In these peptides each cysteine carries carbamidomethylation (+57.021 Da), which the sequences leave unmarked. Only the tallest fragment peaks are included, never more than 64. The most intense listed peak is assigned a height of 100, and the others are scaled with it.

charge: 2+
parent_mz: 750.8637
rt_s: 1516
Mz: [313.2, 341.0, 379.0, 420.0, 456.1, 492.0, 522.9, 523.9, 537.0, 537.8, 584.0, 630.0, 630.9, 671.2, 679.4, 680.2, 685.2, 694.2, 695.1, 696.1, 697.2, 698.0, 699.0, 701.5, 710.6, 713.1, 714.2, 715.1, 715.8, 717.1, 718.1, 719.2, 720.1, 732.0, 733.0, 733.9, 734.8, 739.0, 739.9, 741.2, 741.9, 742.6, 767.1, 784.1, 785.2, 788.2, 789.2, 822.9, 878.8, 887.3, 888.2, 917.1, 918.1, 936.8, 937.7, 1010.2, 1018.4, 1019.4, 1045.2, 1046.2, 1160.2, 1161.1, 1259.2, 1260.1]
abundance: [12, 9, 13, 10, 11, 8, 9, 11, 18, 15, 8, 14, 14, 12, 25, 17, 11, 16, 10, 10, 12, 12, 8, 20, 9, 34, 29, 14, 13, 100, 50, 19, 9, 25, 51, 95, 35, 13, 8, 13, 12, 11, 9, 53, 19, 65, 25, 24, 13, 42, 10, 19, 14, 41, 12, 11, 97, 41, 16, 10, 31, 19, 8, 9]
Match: AAVVDQEAPEASGEK (prob. 99%)
Molecular formula: C62H101N17O26
Bond coverage: 8 of 14
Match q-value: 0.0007
Measured neutral mass: 1499.713 Da
Cleavage: one end was not made by the enzyme
Stretches of unproven order: A1-V3, P9-E10, S12-K15
Peak identities: 341.0 [b(4)]; 420.0 [y(4)]; 456.1 [b(5)]; 584.0 [b(6)]; 630.0 [y(12)²⁺]; 685.2 [a(7)]; 696.1 [b(7)-NH3]; 713.1 [b(7)]; 717.1 [y(7)]; 718.1 [y(7) 13C]; 741.9 [parent-H2O²⁺]; 767.1 [b(8)-NH3]; 784.1 [b(8)]; 785.2 [b(8) 13C]; 788.2 [y(8)]; 789.2 [y(8) 13C]; 917.1 [y(9)]; 918.1 [y(9) 13C]; 1010.2 [b(10)]; 1045.2 [y(10)]; 1046.2 [y(10) 13C]; 1160.2 [y(11)]; 1161.1 [y(11) 13C]

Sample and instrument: Protease used: trypsin. Method used for fragmentation: CID. Fragments were measured at unit resolution, so match them within 0.5 m/z.